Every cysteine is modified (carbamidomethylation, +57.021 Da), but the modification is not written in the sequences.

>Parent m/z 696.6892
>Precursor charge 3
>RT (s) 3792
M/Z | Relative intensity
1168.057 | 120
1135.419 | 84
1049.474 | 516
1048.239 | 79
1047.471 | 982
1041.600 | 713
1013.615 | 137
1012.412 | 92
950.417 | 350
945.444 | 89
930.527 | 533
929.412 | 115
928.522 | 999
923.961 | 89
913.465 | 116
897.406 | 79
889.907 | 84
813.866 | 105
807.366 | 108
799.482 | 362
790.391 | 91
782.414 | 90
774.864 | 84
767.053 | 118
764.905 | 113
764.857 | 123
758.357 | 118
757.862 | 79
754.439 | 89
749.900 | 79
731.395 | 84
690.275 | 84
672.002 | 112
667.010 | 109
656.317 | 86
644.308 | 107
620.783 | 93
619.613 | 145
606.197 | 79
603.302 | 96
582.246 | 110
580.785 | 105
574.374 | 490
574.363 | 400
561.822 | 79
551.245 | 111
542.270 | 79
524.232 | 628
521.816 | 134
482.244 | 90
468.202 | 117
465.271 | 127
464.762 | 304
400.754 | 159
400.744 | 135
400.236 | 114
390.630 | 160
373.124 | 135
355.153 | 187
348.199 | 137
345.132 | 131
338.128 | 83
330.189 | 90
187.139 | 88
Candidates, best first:
  HPLILPQELPCDLVCQR, probability 90%
PTMs: only the fixed ones
Monoisotopic mass: 2087.0656 Da
Cleavages seen: 7 of 16
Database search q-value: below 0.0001
From protein: 8-oxo-dGDP phosphatase NUDT18 (NUDT18, Q6ZVK8)
Protein positions: 175-191
Protein's organism: Homo sapiens
Precursor neutral mass: 2087.046 Da
Order not fixed by the main ion series: H1-L3, P6-Q7, D12-R17
Identified fragments: [(790.391, "y6"), (950.417, "y7"), (1047.471, "y8"), (524.232, "y8(2+)"), (580.785, "y9(2+)"), (757.862, "y12(2+)"), (348.199, "b3"), (574.374, "b5"), (799.482, "b7"), (928.522, "b8"), (464.762, "b8(2+)"), (1041.600, "b9"), (330.189, "b3-18"), (1013.615, "a9"), (758.357, "y12(2+) M+1")]

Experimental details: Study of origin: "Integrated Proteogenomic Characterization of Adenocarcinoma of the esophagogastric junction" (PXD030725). Origin (species): Homo sapiens. Digestion: trypsin. Source instrument: autoflex.